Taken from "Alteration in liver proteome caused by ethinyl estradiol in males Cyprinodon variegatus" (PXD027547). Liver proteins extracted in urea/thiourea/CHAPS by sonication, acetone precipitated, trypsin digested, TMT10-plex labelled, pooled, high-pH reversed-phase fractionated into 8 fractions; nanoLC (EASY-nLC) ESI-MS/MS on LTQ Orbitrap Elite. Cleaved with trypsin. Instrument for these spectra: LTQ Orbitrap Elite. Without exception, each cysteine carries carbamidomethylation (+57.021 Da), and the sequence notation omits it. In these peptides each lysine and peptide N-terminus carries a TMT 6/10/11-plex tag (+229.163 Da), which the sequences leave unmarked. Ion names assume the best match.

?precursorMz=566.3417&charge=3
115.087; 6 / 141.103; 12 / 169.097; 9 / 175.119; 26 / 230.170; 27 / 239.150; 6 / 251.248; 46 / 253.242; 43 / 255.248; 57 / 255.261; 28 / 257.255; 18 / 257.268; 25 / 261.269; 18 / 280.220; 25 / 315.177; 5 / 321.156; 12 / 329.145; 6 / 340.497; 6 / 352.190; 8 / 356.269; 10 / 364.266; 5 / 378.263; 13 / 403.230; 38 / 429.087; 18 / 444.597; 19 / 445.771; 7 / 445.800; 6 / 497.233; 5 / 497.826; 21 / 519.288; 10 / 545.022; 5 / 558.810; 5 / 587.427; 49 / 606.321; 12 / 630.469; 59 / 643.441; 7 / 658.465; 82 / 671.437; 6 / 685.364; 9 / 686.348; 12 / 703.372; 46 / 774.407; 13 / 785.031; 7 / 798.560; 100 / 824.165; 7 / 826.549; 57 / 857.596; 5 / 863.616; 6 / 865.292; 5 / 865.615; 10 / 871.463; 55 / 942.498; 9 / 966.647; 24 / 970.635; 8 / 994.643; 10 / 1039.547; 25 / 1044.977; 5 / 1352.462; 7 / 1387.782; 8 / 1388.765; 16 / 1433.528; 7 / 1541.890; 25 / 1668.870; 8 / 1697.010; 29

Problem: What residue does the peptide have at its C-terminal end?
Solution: Arginine, i.e. R.

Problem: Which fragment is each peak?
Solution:
a4 798.560
b2 658.465
a2 630.469
b4 826.549
y9 871.463
b1 587.427
y7 703.372
p 1697.010
whole tag 230.170
y1 175.119
y11 1039.547
a6 966.647
b6++ 497.826
y8 774.407
b3++ 378.263
y7-NH3 686.348
y6 606.321
AP-CO internal 141.103
y5 519.288
b6 994.643
y10 942.498
AP internal 169.097
y7-H2O 685.364
y7++ 352.190
PSGS internal 329.145
PAPSGS internal 497.233

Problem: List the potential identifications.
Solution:
1) KAPAPAPSGSSLR [firm, 99%]

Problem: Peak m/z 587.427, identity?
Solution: m/z 587.427: b1, the first residue (K), charge 1+.

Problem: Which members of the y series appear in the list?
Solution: y1, y5, y6, y7, y8, y9, y10 and y11.